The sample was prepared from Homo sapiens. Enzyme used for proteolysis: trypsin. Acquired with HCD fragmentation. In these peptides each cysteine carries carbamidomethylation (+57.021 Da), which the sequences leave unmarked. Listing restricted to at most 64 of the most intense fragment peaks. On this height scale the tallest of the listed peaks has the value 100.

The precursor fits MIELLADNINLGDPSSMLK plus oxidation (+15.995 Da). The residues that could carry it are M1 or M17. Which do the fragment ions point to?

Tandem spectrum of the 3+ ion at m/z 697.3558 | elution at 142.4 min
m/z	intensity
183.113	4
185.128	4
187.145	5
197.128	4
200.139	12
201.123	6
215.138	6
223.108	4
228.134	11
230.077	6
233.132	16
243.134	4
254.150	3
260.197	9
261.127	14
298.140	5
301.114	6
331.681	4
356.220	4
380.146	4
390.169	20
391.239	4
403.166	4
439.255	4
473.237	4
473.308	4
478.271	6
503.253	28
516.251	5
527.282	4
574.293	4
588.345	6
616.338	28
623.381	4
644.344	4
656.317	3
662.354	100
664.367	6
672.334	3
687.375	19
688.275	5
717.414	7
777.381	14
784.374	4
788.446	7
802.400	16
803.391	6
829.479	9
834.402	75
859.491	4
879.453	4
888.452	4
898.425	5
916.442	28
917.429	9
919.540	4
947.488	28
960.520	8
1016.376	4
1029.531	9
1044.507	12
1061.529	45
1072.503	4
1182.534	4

M1 bears the modification, and the peptide is M(ox)IELLADNINLGDPSSMLK. M1 fits y6 at 662.354, y8 at 834.402 and y10 at 1061.529; the alternative, M17, fails to.

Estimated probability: 0.99
Interpreted peaks:
  185.128 internal LA
  197.128 b2-CH4SO
  200.139 internal NI-CO
  215.138 internal IE-CO
  228.134 internal NI
  230.077 internal DN
  233.132 a2
  243.134 internal IE
  260.197 y2
  261.127 b2
  301.114 internal ADN
  331.681 y6(2+)
  356.220 internal IEL
  390.169 b3
  391.239 y3
  403.166 internal PSSM
  439.255 b4-CH4SO
  478.271 y4
  503.253 b4
  516.251 internal PSSML
  588.345 a5
  616.338 b5
  644.344 y6-H2O
  662.354 y6
  687.375 b6
  777.381 y7
  802.400 b7
  834.402 y8
  888.452 a8
  916.442 b8
  947.488 y9
  1029.531 b9
  1044.507 y10-NH3
  1061.529 y10